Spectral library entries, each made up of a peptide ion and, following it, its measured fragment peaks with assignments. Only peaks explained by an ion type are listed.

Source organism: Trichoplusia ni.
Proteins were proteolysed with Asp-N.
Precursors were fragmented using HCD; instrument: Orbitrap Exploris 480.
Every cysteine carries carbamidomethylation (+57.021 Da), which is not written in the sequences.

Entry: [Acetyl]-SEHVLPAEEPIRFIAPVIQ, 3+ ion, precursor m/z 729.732
120.081 7 F immonium
130.050 57 b1
147.077 100 y1
169.134 6 int PV-CO
197.129 8 int PV
243.135 4 y2-NH3
260.161 38 y2
310.213 3 int VLP
368.158 5 a3
378.141 6 b3-H2O
396.152 65 b3
456.283 6 y4
467.226 12 a4
477.209 3 b4-H2O
495.220 78 b4
580.310 3 a5
608.305 44 b5
700.867 8 b12 2+
774.397 14 b13 2+
776.398 5 b7
830.940 13 b14 2+
866.461 23 b15 2+
866.960 32 b15 2+ M+1
914.985 5 b16 2+
964.517 7 b17 2+
How sure: 99%

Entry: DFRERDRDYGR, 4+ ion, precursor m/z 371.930
120.081 15 F immonium
136.076 24 Y immonium
158.093 4 y1-NH3
175.119 7 y1
232.141 18 y2
235.108 7 a2
313.158 4 y7 3+
333.670 6 y5 2+
343.174 100 y10 4+
343.424 72 y10 4+ M+1
356.172 7 y8 3+
364.172 5 b8 3+
367.427 4 parent-H2O 4+
367.675 11 parent-NH3 4+
367.924 5 parent-NH3 4+ M+1
391.184 5 y6 2+
395.204 12 y3
479.727 5 b7-NH3 2+
537.240 4 b8-NH3 2+
How sure: 99%

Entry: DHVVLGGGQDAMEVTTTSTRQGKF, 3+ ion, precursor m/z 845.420
186.088 4 int GQ
225.099 5 a2
235.083 5 b2-H2O
237.136 4 int HV
253.093 100 b2
261.091 7 int ME
294.180 4 y2
334.152 6 b3-H2O
352.162 84 b3
432.222 4 b9 2+
451.230 40 b4
489.737 12 b10 2+
513.276 5 y9 2+
525.255 19 b11 2+
563.798 4 y10 2+
564.316 19 b5
635.362 6 y5
678.357 7 b7
735.381 5 b8
736.409 6 y6
823.446 19 y7
924.491 29 y8
957.463 9 y18 2+
978.468 13 b10
985.964 16 y19 2+
986.468 22 y19 2+ M+1
1025.540 29 y9
1034.005 4 y20-NH3 2+
1042.511 14 y20 2+
1049.503 21 b11
1092.040 18 y21 2+
1126.585 53 y10
1141.577 4 y22 2+
1180.535 6 b12
1208.638 4 y11-NH3
1225.656 26 y11
1309.588 10 b13
1337.682 5 y12-NH3
1354.695 21 y12
1408.660 5 b14
1485.745 14 y13
1556.764 7 y14
How sure: 99%